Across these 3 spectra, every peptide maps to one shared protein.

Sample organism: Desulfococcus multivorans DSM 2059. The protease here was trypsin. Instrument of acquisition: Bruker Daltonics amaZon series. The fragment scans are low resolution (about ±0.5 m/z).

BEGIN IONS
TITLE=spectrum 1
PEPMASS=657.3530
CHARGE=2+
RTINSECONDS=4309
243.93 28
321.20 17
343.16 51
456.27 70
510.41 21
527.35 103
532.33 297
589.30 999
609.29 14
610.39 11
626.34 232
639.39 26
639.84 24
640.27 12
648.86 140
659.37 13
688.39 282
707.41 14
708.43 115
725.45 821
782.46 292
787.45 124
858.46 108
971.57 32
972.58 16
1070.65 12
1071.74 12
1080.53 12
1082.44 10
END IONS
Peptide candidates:
#1 DQVLAVVGPNSSK (confidence 0.99)
Assignments: 321.20 y3 | 532.33 y5 | 589.30 y6 | 688.39 y7 | 787.45 y8 | 858.46 y9 | 971.57 y10 | 243.93 b2 | 343.16 b3 | 456.27 b4 | 527.35 b5 | 626.34 b6 | 725.45 b7 | 782.46 b8 | 510.41 b5-NH3 | 609.29 b6-NH3 | 707.41 b7-H2O | 708.43 b7-NH3 | 972.58 y10 isotope

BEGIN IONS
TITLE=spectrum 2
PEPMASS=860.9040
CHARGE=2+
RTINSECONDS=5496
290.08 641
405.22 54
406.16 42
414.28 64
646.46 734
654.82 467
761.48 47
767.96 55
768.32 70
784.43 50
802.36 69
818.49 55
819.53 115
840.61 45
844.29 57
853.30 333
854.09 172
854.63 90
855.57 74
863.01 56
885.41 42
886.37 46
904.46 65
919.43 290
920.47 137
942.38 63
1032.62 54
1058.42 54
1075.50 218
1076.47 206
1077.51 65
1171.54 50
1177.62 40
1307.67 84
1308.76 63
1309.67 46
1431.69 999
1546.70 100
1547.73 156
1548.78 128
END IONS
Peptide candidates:
#1 GLQDMGSITGDLKDDR (confidence 0.99)
Assignments: 290.08 y2 | 405.22 y3 | 646.46 y5 | 761.48 y6 | 818.49 y7 | 919.43 y8 | 1032.62 y9 | 1307.67 y12 | 414.28 b4 | 802.36 b8 | 1075.50 b11 | 1431.69 b14 | 1546.70 b15 | 784.43 b8-H2O | 885.41 b9-H2O | 886.37 b9-NH3 | 942.38 b10-H2O | 1058.42 b11-NH3 | 1171.54 b12-NH3 | 920.47 y8 isotope | 1308.76 y12 isotope

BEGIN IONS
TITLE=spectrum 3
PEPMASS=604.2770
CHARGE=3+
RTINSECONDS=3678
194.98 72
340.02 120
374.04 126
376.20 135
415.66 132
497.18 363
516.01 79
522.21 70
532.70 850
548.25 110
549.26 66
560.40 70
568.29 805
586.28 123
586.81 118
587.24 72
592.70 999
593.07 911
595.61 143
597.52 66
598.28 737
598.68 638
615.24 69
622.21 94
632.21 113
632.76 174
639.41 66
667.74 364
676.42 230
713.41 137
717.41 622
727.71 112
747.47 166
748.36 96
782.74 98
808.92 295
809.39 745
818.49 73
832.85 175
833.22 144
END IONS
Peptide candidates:
#1 GHYFSTHYAAAGATGATK (confidence 0.99)
Assignments: 376.20 y4 | 548.25 y6 | 676.42 y8 | 747.47 y9 | 818.49 y10 | 727.71 y15++ | 809.39 y16++ | 194.98 b2 | 415.66 b7++ | 497.18 b8++ | 532.70 b9++ | 568.29 b10++ | 632.76 b12++ | 667.74 b13++ | 782.74 b16++ | 522.21 b16+++ | 832.85 b17++ | 598.28 precursor-H2O+++ | 748.36 y9 isotope

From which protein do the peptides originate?
Extracellular ligand-binding receptor (dsmv_2815, S7UY30).

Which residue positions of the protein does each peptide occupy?
DQVLAVVGPNSSK (97-109), GHYFSTHYAAAGATGATK (274-291), GLQDMGSITGDLKDDR (322-337).

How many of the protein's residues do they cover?
covered=47; length=388 residues; coverage=12%